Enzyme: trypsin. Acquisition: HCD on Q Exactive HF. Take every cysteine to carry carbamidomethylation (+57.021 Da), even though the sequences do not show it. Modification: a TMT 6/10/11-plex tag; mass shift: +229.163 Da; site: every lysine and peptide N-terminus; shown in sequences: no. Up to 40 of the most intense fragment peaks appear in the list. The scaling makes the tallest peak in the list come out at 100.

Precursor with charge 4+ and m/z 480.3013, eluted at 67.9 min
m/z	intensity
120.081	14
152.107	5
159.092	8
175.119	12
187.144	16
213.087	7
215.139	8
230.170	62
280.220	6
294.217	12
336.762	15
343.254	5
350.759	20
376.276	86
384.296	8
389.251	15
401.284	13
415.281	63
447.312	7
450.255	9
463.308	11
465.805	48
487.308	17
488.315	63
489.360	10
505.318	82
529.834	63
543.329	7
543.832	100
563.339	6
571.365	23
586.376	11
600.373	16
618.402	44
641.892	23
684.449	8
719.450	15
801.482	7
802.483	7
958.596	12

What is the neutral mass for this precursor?
The calculation (m/z − 1.00728) × 4 returns 1917.176 Da.

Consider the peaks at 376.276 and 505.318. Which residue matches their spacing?
With a residue mass of 129.043, glutamate (E) matches the gap of 129.042.

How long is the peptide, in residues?
It contains 10 residues.

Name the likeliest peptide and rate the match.
KIEEQLTLEK
Certainty: confident

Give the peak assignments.
| m/z | ion |
|---|---|
| 376.276 | y1 |
| 505.318 | y2 |
| 618.402 | y3 |
| 719.450 | y4 |
| 294.217 | b1++ |
| 350.759 | b2++ |
| 415.281 | b3++ |
| 958.596 | b4 |
| 543.832 | b5++ |
| 600.373 | b6++ |
| 487.308 | y2-H2O |
| 641.892 | b7-H2O++ |
| 187.144 | internal LT-CO |
| 215.139 | internal LT |
| 230.170 | whole tag |

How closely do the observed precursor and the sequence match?
Calculated m/z: 480.3012; error: +0.3 ppm.

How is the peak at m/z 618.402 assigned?
m/z: 618.402 | Ion: y3 | Description: the last 3 residues (LEK), charge 1+

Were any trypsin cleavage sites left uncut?
1, after K1.

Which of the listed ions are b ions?
b1, b2, b3, b4, b5 and b6.